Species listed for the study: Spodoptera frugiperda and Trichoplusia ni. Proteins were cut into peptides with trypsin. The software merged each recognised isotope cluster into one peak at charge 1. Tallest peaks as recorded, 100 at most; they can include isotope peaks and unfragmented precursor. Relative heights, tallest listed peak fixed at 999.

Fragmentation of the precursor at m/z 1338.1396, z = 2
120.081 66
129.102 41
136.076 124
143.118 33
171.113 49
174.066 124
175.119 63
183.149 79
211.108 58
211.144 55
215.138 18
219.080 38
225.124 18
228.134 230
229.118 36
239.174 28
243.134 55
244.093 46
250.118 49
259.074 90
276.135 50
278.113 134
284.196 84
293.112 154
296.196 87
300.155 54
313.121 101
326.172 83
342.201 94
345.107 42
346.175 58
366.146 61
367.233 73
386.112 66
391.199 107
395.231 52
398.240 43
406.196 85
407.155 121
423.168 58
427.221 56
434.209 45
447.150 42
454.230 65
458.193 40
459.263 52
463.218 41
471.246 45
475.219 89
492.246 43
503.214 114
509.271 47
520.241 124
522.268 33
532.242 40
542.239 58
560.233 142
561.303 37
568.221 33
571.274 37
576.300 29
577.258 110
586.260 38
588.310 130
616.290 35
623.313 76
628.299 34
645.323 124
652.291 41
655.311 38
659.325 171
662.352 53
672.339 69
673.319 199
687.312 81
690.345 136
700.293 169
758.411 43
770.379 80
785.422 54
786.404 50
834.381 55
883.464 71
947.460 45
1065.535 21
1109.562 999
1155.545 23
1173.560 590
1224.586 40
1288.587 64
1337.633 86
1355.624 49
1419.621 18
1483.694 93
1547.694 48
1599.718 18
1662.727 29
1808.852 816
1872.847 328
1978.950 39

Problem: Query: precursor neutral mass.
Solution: The neutral mass is 2674.265 Da, from (m/z − 1.00728) × 2.

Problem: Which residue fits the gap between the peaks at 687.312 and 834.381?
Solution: Taking the difference yields 147.069, in agreement with phenylalanine (F), residue mass 147.068.

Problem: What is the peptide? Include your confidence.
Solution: LNYELGIPLDQMDPELFTYM(ox)TR, 98%

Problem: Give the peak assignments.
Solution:
1109.562: y9-CH4SO
1808.852: y15-CH4SO
1173.560: y9
1872.847: y15
228.134: b2
673.319: b6-NH3
700.293: internal-PLDQMD
690.345: b6
520.241: b4
136.076: imm Y
407.155: internal-NYE
503.214: b4-NH3
391.199: b3
1483.694: y12-CH4SO
406.196: internal-YEL
284.196: internal-LGI
326.172: internal-PLD
687.312: y5
770.379: y6-CH4SO
623.313: y5-CH4SO
883.464: b8-NH3
672.339: b6-H2O
120.081: imm F
454.230: internal-PLDQ
1288.587: y10
175.119: y1
211.108: b2-NH3
834.381: y6
300.155: internal-ELG
785.422: b7-H2O
662.352: a6
786.404: b7-NH3
1355.624: y11-CH4SO
1547.694: y12
947.460: y7
492.246: a4
463.218: internal-YELG
1224.586: y20^2
1978.950: y17-CH4SO
586.260: y4
616.290: b5-NH3
522.268: y4-CH4SO
1662.727: y13
1155.545: y9-H2O
1419.621: y11

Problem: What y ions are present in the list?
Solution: y1, y4, y5, y6, y7, y9, y10, y11, y12, y13, y15 and y20.

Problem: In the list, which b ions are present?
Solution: b2, b3, b4 and b6.